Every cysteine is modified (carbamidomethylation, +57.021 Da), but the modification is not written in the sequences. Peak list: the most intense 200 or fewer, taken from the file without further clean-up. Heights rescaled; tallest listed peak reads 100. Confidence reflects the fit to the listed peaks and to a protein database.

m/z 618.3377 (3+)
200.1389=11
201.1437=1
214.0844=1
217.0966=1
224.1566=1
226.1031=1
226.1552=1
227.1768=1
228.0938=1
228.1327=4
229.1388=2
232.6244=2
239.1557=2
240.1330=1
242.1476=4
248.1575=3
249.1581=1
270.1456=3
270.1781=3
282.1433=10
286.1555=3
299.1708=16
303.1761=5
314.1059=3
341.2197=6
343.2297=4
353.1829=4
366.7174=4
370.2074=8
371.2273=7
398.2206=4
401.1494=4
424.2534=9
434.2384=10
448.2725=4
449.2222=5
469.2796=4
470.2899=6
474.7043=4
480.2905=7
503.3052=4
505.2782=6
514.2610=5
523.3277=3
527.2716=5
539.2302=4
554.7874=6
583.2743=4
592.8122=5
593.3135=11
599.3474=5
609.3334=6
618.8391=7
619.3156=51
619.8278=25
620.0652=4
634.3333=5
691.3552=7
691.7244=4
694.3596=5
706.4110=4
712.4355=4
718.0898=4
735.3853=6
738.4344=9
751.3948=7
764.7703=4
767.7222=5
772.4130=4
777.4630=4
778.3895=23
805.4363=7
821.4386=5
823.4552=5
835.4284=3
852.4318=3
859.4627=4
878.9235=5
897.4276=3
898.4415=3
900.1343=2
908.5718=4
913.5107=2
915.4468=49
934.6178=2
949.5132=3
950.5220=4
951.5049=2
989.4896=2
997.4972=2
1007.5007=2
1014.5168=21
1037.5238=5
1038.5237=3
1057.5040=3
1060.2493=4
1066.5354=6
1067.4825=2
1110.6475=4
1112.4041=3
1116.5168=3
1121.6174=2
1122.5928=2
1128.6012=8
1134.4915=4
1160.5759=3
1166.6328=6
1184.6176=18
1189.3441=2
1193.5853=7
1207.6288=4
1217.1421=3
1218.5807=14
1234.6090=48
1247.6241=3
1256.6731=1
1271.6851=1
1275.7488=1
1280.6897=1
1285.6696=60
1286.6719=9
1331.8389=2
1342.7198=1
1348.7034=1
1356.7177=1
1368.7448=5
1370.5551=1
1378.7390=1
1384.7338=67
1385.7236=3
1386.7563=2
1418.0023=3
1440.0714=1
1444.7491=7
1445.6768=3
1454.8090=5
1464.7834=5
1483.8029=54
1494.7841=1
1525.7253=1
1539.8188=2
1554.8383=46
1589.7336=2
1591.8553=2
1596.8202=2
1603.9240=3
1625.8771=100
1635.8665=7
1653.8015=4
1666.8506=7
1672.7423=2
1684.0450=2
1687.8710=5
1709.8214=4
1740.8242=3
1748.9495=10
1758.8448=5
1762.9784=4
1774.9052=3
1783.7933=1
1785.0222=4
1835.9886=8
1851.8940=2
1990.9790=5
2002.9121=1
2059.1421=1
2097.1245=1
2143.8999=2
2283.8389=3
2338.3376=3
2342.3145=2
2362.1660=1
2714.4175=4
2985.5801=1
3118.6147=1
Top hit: NLAAVVTGLVHSWAWTK
Certainty: 0.99
Chemical formula: C87H133N23O22
Precursor error: -4.5 ppm
Explained intensity: 48%
Bonds covered: 13 of 16
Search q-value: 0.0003
Protein: Malonate--CoA ligase ACSF3, mitochondrial (Acsf3, Q3URE1)
Position in protein: 218-234
Taxon: Mus musculus
Neutral mass: 1851.991 Da
Ion assignments: y15+ at 1625.8771; y12+ at 1384.7338; y11+ at 1285.6696; y13+ at 1483.8029; y7+ at 915.4468; y14+ at 1554.8383; y6+ at 778.3895; y8+ at 1014.5168; y10+ at 1184.6176; b3+ at 299.1708; a2+ at 200.1389; b3-NH3+ at 282.1433; y3+ at 434.2384; y11+ 13C at 1286.6719; b4+ at 370.2074; y5+ at 691.3552; internal AVVT at 371.2273; internal AAVV at 341.2197; y4+ at 505.2782; y11-H2O++ at 634.3333; y10++ at 592.8122; y7-H2O++ at 449.2222; b2+ at 228.1327; b5+ at 469.2796; internal AAV at 242.1476; b4-NH3+ at 353.1829; y2+ at 248.1575; y7-H2O+ at 897.4276; y8-NH3+ at 997.4972; a2+ 13C at 201.1437; y2+ 13C at 249.1581

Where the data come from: The specimen is from Mus musculus. Recorded for this sample: treatment: proximity-dependent biotinylation of Lima1 interactors; extract: anti-biotin antibody enrichment of biotinylated peptides. Proteolysis: trypsin. MS/MS acquired on timsTOF Pro. Note that fragments of known charge are reported as if singly charged.